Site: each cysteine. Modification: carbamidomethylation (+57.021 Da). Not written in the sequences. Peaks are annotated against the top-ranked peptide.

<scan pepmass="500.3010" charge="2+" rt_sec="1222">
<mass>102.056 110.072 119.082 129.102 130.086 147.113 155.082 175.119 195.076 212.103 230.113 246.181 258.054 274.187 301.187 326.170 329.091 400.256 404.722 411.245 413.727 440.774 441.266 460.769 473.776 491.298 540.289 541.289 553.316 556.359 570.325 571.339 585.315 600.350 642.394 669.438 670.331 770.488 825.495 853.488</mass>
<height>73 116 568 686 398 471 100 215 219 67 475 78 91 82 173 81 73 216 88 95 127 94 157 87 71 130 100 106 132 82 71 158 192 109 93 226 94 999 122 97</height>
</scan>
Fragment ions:
y1-H2O: 129.102
y1-NH3: 130.086
y1: 147.113
int(PG): 155.082
b2-H2O: 212.103
b2: 230.113
y2: 246.181
y4: 400.256
y8-H2O++: 440.774
y8-NH3++: 441.266
p-H2O++: 491.298
y5: 556.359
b5: 600.350
y6: 669.438
y7: 770.488
a8: 825.495
b8: 853.488
Peptide matches:
1. TQTLRPGVK, probability 99%
Intensity explained: 59%
Bonds covered: 6 of 8
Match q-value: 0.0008
Measured neutral mass: 998.587 Da

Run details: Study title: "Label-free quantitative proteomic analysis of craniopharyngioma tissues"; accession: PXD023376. organism=Homo sapiens. Sample conditions: material: tumor tissue; clinical group: adamantinomatous craniopharyngioma. The digesting enzyme was trypsin. Run on Q Exactive Plus, fragmented with HCD.